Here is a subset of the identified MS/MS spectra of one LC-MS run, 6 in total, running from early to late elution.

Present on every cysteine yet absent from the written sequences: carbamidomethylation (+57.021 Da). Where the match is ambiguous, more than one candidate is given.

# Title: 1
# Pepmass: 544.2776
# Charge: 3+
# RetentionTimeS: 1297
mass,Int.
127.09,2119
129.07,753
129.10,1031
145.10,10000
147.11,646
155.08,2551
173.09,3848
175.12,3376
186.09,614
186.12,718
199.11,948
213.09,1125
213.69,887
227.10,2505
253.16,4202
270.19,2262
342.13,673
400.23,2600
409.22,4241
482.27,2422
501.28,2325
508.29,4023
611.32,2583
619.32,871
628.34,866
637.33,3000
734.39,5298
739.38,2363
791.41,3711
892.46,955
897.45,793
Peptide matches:
#1 LRPDEQTGPEVYAR	0.99
Modifications: none | Cleavages seen: 10 of 13 | Measured neutral mass: 1629.811 Da | Order not shown by the fragments: L1-R2, P3-D4, Y12-A13
Fragment matches:
mz,ion
127.09,b2-NH3(2+)
155.08,int(GP)
175.12,y1
199.11,int(PE-CO)
213.09,int(PD)
227.10,int(PE)
253.16,b2-NH3
270.19,b2
409.22,y3
482.27,b4
508.29,y4
611.32,b5
619.32,y5-H2O
637.33,y5
734.39,y6
739.38,b6
791.41,y7
892.46,y8
897.45,b8

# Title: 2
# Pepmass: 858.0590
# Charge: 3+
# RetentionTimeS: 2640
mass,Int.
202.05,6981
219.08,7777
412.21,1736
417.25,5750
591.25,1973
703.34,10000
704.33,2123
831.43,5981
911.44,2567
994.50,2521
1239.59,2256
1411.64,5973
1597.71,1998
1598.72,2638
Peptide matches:
#1 AM(+15.99)KEDGVDIWGDGSTYKGNDIER	0.90
Modifications: oxidation on M2 | Cleavages seen: 9 of 22 | Measured neutral mass: 2571.155 Da | Order not shown by the fragments: A1-M2, K3-D5, G6-I9, G11-D12, G13-T15, G18-D20, I21-R23
Fragment matches:
mz,ion
219.08,b2
417.25,y3
591.25,b5
703.34,y6
831.43,y7
911.44,b9-CH4SO
994.50,y8
1239.59,y11
1411.64,y13
1597.71,y14
1598.72,y14 iso1

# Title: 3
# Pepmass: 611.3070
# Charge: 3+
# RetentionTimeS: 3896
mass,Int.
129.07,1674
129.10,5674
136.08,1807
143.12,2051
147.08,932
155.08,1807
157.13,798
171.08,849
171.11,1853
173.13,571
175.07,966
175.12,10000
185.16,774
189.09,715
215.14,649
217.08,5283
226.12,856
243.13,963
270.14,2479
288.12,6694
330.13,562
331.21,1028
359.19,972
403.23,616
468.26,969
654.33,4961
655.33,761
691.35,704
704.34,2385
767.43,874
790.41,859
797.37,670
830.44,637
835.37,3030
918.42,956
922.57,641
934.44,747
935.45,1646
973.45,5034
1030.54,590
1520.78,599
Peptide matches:
#1 KMAEELTDFLGEHGVR	0.90
Modifications: none | Cleavages seen: 6 of 15 | Measured neutral mass: 1830.899 Da | Order not shown by the fragments: K1-D8, G11-E12, G14-V15
Fragment matches:
mz,ion
175.12,y1
331.21,y3
468.26,y4
654.33,y6
767.43,y7
918.42,b8

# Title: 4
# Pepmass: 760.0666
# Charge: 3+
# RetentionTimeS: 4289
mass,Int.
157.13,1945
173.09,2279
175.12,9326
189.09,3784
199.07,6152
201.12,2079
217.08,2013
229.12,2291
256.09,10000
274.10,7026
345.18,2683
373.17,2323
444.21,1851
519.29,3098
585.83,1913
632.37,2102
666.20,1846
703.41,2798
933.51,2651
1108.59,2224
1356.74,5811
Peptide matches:
#1 DTGVALVEHPTPQMVAITGSVR	0.90
Modifications: none | Cleavages seen: 10 of 21 | Measured neutral mass: 2277.178 Da | Order not shown by the fragments: D1-T2, L6-H9, P10-Q13, M14-V15, T18-V21
Fragment matches:
mz,ion
175.12,y1
189.09,a2
199.07,b2-H2O
201.12,int(VE-CO)
217.08,b2
229.12,int(VE)
256.09,b3-H2O
274.10,b3
345.18,a4
373.17,b4
444.21,b5
519.29,y5
632.37,y6
703.41,y7
933.51,y9
1356.74,y13

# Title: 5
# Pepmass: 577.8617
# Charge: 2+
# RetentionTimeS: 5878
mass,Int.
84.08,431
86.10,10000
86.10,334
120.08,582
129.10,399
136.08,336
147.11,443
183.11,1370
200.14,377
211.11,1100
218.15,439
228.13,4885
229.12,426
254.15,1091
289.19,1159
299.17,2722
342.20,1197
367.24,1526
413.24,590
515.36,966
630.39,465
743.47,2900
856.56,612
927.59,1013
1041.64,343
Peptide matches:
#1 LNAILDLLAAK	0.99
Modifications: none | Cleavages seen: 9 of 10 | Measured neutral mass: 1153.709 Da | Order not shown by the fragments: none
Fragment matches:
mz,ion
84.08,immonium K-NH3
86.10,immonium L/I
129.10,y1-H2O
147.11,y1
200.14,a2
211.11,b2-NH3
218.15,y2
228.13,b2
229.12,int(LD)
289.19,y3
299.17,b3
342.20,int(ILD)
413.24,int(AILD)
515.36,y5
630.39,y6
743.47,y7
856.56,y8
927.59,y9
1041.64,y10

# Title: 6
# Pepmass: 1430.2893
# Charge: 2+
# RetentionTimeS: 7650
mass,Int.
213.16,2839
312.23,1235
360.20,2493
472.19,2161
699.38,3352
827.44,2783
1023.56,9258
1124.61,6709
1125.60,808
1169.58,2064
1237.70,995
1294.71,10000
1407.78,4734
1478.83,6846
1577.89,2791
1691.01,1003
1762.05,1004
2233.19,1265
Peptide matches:
#1 IVVLDSPQMDALVALGITPVGAPEIGAGR	0.99
Modifications: none | Cleavages seen: 14 of 28 | Measured neutral mass: 2858.564 Da | Order not shown by the fragments: I1-V2, L4-S6, P7-A11, P19-V20, G21-A22, P23-I25, G26-R29
Fragment matches:
mz,ion
213.16,b2
312.23,b3
360.20,y4
472.19,int(PQMD)
699.38,y7
827.44,y9
1023.56,y11
1124.61,y12
1169.58,b11
1237.70,y13
1294.71,y14
1407.78,y15
1478.83,y16
1577.89,y17
2233.19,y23

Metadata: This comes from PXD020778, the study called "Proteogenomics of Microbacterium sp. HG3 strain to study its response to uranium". The sample was taken from Microbacterium sp. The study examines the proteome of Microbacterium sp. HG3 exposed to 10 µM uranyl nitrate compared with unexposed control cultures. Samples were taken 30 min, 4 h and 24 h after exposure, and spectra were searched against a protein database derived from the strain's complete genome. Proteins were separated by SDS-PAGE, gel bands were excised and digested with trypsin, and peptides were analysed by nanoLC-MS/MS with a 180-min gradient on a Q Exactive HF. Digested with trypsin. Mass spectrometer: Q Exactive HF.